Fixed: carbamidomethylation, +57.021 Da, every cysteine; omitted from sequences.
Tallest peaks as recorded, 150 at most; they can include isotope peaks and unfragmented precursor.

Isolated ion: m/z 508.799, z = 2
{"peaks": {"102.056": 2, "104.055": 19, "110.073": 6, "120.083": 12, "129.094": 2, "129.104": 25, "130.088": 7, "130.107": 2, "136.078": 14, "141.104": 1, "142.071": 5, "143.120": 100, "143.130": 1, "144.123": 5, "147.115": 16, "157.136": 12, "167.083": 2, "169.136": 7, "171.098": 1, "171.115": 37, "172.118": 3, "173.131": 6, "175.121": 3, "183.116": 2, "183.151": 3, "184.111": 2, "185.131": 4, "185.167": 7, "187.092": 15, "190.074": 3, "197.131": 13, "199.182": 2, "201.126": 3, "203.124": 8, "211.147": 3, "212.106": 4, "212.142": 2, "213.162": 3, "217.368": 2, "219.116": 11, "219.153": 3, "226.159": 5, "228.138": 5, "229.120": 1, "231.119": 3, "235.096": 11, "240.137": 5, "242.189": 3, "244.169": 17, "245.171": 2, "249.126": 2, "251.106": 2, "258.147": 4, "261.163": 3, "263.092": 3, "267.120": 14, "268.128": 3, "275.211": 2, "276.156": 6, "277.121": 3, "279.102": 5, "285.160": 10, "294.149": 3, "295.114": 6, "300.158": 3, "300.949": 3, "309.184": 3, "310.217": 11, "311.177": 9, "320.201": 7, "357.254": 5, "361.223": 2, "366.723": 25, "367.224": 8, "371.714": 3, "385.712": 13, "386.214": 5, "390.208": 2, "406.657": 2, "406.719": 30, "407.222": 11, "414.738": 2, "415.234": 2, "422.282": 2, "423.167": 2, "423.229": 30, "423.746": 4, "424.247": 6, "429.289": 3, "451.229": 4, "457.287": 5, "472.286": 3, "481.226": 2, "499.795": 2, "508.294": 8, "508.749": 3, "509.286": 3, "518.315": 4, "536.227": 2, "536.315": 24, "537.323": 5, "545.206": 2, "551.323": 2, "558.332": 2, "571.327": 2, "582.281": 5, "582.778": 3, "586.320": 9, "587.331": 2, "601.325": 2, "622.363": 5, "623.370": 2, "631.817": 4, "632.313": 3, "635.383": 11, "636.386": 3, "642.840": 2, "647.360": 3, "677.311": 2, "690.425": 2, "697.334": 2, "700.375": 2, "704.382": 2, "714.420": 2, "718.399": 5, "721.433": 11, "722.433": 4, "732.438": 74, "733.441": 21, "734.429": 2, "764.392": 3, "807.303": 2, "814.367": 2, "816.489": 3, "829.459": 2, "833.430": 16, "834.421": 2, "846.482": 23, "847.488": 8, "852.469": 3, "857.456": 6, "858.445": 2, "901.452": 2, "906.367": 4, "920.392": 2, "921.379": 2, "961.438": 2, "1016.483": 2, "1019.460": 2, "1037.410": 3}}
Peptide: GLNPVIFEK
Confidence in the match: 0.99
PTMs: none; Share of listed intensity explained: 54%; Bonds covered: 7 of 8; Protein: Flavocytochrome c (RAK27_07835, A0AAW9K2B2); Order not shown by the fragments: G1-L2
Annotation: imm E 102.056, imm F 120.083, y1-H2O 129.104, y1-NH3 130.088, y1-H2O iso1 130.107, a2 143.120, a2 iso1 144.123, y1 147.115, PV-CO internal 169.136, b2 171.115, b2 iso1 172.118, NP-CO internal 184.111, VI-CO internal 185.167, PV internal 197.131, NP internal 212.106, VI internal 213.162, LN internal 228.138, FE-CO internal 249.126, y2-H2O 258.147, IF internal 261.163, y2 276.156, FE internal 277.121, b3 285.160, PVI internal 310.217, NPV internal 311.177, y6^2 366.723, y6^2 iso1 367.224, IFE internal 390.208, y7-H2O^2 414.738, y7-NH3^2 415.234, y3 423.229, y7^2 423.746, PVIF internal 457.287, parent-H2O^2 499.795, y4 536.315, y4 iso1 537.323, y5 635.383, y5 iso1 636.386, y6 732.438, y6 iso1 733.441, y7-NH3 829.459, y7 846.482, y7 iso1 847.488, b8-H2O 852.469

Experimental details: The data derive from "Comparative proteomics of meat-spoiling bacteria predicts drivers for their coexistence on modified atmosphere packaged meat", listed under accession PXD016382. Experimental condition: material: bacterial cells; medium: meat simulation medium; time: exponential growth phase. Digestion of the proteins employed trypsin. Run on Q Exactive HF-X, fragmented with HCD.